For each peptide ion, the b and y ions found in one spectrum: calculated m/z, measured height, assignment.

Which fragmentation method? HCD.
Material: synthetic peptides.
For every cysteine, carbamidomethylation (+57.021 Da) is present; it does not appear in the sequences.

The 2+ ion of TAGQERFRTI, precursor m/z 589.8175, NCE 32
132.102 15 y1
173.092 100 b2
230.114 18 b3
233.150 33 y2
346.714 63 y5^2
358.172 12 b4
389.251 20 y3
411.235 7 y6^2
473.746 87 b8^2
503.775 27 y8^2
524.270 42 b9^2
536.319 48 y4
539.294 25 y9^2
643.316 20 b6
692.420 10 y5
790.384 7 b7
946.485 10 b8

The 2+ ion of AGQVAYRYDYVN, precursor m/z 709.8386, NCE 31
129.066 17 b2
133.061 85 y1
232.129 30 y2
257.124 80 b3
356.193 23 b4
427.230 12 b5
512.746 15 b9^2
594.278 8 b10^2
746.394 13 b7
829.384 14 y6
909.458 8 b8
992.447 37 y7
1024.485 93 b9
1063.484 70 y8
1162.553 32 y9
1187.548 100 b10
1286.616 44 b11

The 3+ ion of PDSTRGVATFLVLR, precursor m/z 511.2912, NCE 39
175.119 49 y1
213.087 13 b2
279.138 2 b5^2
288.203 17 y2
300.119 2 b3
307.648 6 b6^2
357.182 7 b7^2
387.271 39 y3
392.701 8 b8^2
443.225 2 b9^2
500.355 46 y4
557.268 2 b5
614.289 4 b6
616.877 5 y11^2
647.424 26 y5
660.393 65 y12^2
713.358 5 b7
717.907 100 y13^2
748.472 15 y6
784.395 10 b8
819.509 13 y7
885.442 6 b9
918.577 2 y8
975.599 10 y9
1032.511 5 b10

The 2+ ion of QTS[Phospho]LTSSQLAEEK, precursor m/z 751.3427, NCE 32
147.113 29 y1
230.114 13 b2
276.155 29 y2
397.112 7 b3
405.198 21 y3
476.235 47 y4
589.319 32 y5
717.378 14 y6
804.410 44 y7
891.442 93 y8
992.490 100 y9
1105.573 19 y10
1272.572 8 y11

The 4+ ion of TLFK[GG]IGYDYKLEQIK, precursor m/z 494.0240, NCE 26
147.113 5 y1
215.139 26 b2
260.197 2 y2
302.676 4 b4^2
359.218 2 b5^2
362.207 3 b3
379.742 3 y6^2
388.255 1 y3
400.548 1 y9^3
457.250 1 y11^3
461.274 35 y7^2
517.298 4 y4
518.787 11 y8^2
537.963 7 y12^3
586.986 100 y13^3
600.319 13 y9^2
604.345 7 b4
624.680 7 y14^3
628.830 69 y10^2
630.382 11 y5
685.372 34 y11^2
717.429 1 b5
758.477 3 y6
806.441 4 y12^2
921.540 2 y7
1036.567 2 y8

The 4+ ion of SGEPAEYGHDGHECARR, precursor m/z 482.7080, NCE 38
145.061 51 b2
175.119 50 y1
274.103 12 b3
281.648 7 y4^2
295.808 2 y7^3
346.169 4 y5^2
379.837 18 y9^3
398.844 12 y10^3
402.257 1 y3
414.698 8 y6^2
442.193 2 b5
443.209 100 y7^2
453.199 15 y11^3
500.723 36 y8^2
519.892 7 y13^3
552.243 6 y14^3
562.288 8 y4
569.252 18 y9^2
597.763 60 y10^2
679.294 72 y11^2
691.330 5 y5
743.816 37 y12^2
779.334 61 y13^2
827.861 4 y14^2
885.411 17 y7

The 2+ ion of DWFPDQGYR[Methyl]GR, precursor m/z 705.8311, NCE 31
175.119 1 y1
232.140 1 y2
302.114 24 b2
375.704 65 y6^2
449.182 2 b3
481.744 24 y8^2
555.278 11 y9^2
648.318 100 y10^2
750.401 4 y6
962.480 11 y8